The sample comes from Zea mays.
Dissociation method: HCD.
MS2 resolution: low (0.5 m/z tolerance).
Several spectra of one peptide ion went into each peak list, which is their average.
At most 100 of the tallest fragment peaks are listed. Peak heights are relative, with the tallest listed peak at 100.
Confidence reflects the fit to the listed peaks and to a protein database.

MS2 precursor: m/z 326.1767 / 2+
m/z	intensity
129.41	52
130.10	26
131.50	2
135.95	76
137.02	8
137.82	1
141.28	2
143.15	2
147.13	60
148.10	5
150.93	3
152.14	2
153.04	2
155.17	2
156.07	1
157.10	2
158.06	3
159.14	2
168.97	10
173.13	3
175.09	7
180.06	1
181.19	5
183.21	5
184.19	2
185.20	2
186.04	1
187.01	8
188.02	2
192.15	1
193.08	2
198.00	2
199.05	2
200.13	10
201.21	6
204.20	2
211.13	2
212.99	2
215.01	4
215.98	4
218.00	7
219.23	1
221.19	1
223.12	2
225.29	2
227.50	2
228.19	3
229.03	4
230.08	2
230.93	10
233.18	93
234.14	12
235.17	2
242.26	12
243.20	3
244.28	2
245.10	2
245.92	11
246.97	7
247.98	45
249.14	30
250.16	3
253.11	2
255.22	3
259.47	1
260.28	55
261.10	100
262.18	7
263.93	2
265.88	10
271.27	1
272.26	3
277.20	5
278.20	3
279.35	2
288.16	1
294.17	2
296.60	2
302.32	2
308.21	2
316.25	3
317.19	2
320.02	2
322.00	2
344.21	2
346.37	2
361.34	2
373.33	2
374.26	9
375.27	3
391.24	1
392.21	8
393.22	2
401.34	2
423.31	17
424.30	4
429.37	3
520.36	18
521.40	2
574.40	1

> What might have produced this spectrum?
GYGGGLK
Confidence: fairly high

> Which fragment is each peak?
135.95 is imm Y, 147.13 is y1, 260.28 is y2, 130.10 is y1-NH3, 242.26 is y2-H2O, 374.26 is y4, 392.21 is b5, 375.27 is y4 iso1, 193.08 is a2, 393.22 is b5 iso1

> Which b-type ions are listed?
b5.

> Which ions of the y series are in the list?
y1, y2 and y4.

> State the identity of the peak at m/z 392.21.
That's b5 at m/z 392.21, in other words the first 5 residues (GYGGG), charge 1+.